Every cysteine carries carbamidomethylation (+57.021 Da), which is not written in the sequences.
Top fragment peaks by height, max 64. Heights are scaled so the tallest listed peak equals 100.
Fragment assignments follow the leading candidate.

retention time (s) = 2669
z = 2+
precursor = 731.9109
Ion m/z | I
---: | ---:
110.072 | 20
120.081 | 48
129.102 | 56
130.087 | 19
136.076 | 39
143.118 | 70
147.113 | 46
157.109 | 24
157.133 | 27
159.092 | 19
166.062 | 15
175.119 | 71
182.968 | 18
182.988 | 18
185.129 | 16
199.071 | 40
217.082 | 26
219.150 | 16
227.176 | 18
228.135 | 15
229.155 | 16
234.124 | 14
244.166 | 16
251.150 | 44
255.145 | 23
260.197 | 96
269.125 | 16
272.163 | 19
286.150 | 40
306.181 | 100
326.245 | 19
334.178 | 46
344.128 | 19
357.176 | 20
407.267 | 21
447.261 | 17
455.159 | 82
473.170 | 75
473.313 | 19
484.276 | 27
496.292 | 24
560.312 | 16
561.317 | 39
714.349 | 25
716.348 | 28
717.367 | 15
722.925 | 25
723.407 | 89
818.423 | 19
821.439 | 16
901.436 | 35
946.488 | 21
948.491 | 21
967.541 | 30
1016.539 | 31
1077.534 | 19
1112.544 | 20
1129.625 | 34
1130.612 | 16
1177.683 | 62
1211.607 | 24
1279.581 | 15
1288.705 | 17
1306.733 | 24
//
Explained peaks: 175.119 is y1 +R, 967.541 is y9, 484.276 is y9^2+, 1177.683 is y11 +PL, 1306.733 is y12 +E, 286.150 is b2 +RE, 496.292 is b4 +PL, 821.439 is b7 +PPM, 1288.705 is b12, 157.109 is y1-H2O, 269.125 is b2-NH3, 722.925 is precursor-H2O^2+, 723.407 is precursor-NH3^2+
Sequence: REPLPPMPSIGLR
Confidence in the match: highly likely, 90%
Also possible: none found
Modifications: none
Molecular formula: C65H111N19O17S
Calculated monoisotopic mass: 1461.8126 Da
Mass error: -3.7 ppm
Explained intensity: 23%
Bonds covered: 5 of 12
From protein: RNA-binding protein lark (PSYICH_LOCUS10622, A0A9P0GBQ2)
Residues whose order the peaks leave open: P3-L4, P5-M7, P8-L12

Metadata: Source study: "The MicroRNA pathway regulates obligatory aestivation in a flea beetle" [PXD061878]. The sample was prepared from Psylliodes chrysocephalus. Whole bodies of four females pooled, urea/thiourea extraction, chloroform/methanol precipitation, trypsin digestion in RapiGest, C18 StageTip cleanup; nano-LC reversed phase on Q Exactive HF, data-dependent top-10 HCD, label-free quantification in MaxQuant. Conditions of this sample: material: whole body, adult females (pool of 4). Proteolysis: trypsin. Frag. method: HCD.